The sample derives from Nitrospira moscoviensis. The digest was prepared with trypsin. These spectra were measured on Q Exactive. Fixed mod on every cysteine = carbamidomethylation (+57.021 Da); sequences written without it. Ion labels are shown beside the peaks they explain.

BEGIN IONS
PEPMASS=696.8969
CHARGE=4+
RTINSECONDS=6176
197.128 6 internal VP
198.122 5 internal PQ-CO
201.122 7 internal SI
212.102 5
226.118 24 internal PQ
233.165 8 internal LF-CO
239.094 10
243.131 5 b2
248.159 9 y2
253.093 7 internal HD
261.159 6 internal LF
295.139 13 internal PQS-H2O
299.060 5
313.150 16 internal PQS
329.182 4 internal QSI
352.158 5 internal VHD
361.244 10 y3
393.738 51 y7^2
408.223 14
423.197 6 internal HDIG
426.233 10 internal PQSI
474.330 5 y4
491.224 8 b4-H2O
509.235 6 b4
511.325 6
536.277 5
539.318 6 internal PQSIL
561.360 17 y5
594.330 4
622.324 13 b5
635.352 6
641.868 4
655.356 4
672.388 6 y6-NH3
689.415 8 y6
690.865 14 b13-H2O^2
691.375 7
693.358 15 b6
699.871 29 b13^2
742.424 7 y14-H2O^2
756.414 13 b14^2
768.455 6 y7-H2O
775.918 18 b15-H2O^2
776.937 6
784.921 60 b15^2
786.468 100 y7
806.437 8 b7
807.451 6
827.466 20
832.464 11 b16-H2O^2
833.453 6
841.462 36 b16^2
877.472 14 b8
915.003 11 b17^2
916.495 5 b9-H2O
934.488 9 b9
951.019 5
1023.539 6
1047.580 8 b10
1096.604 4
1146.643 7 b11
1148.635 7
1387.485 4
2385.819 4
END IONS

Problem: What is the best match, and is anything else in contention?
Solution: ELEHLALAGLVHDIGLFAVPQSILTK
Confidence: firm, 99%